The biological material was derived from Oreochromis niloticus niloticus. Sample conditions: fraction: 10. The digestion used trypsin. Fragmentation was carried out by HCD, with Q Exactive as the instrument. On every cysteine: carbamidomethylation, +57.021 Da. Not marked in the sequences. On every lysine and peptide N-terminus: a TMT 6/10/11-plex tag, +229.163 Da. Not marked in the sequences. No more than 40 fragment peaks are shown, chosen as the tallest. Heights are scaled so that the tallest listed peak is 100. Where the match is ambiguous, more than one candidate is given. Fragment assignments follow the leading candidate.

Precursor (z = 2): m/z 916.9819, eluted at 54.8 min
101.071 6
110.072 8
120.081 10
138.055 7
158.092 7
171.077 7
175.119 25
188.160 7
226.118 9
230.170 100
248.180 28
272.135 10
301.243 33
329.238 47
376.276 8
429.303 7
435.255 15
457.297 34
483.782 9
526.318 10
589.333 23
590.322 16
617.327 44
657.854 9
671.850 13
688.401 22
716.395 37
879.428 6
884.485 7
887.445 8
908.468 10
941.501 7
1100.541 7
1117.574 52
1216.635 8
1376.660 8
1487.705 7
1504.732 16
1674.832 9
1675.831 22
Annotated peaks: 230.170 cleaved tag, 1117.574 y10, 329.238 b1, 617.327 b3, 716.395 b4, 457.297 b2, 301.243 a1, 175.119 y1, 589.333 a3, 688.401 a4, 1504.732 y13, 908.468 prec-NH3++, 120.081 F immonium, 272.135 y2-NH3, 226.118 int(PAG), 1376.660 y12, 1216.635 y11, 429.303 a2, 1487.705 y13-NH3, 941.501 b7, 884.485 b6, 1100.541 y10-NH3, 158.092 y1-NH3, 101.071 Q immonium
Sequences that fit:
#1 VQCVPAGLNTFQNR (prob. 0.99)
Molecular formula: C76[13C]4H130N23[15N]O23S
Calculated monoisotopic mass: 1831.9566 Da
Mass error: -4.0 ppm
Species: Oreochromis niloticus
Measured neutral mass: 1831.949 Da
Order not fixed by the main ion series: P5-A6, L8-N13